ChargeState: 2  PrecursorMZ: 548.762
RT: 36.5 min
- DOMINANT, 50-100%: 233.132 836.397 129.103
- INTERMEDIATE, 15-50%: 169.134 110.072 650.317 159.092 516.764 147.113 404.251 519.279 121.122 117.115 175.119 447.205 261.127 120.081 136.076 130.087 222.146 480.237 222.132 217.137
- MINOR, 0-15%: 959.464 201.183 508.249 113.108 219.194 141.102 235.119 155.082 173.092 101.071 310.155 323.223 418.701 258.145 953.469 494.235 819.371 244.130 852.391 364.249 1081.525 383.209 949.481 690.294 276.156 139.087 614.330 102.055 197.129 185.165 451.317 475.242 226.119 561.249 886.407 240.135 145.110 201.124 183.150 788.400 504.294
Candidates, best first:
1. M(+15.99)LWMDKEK: 99%
Modifications: oxidation on M1 | Elemental formula: C48H77N11O14S2 | Calculated monoisotopic mass: 1095.5093 Da | Order taken from the database: none
Labelled peaks: 102.055 E immonium, 129.103 y1-H2O, 130.087 y1-NH3, 147.113 y1, 159.092 W immonium, 197.129 b2-CH4SO, 233.132 a2, 244.130 int DK, 258.145 y2-H2O, 261.127 b2, 276.156 y2, 383.209 b3-CH4SO, 404.251 y3, 418.701 y6++, 447.205 b3, 475.242 y7++, 516.764 p-CH4SO++, 519.279 y4, 561.249 int WMDK, 650.317 y5, 819.371 y6-NH3, 836.397 y6, 886.407 b7-CH4SO, 949.481 y7

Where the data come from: The sample comes from Homo sapiens. Sample conditions: material: kidney tissue; method: LC-MS/MS, Q Exactive HF. Protease used: trypsin. Fragment ions were generated by HCD.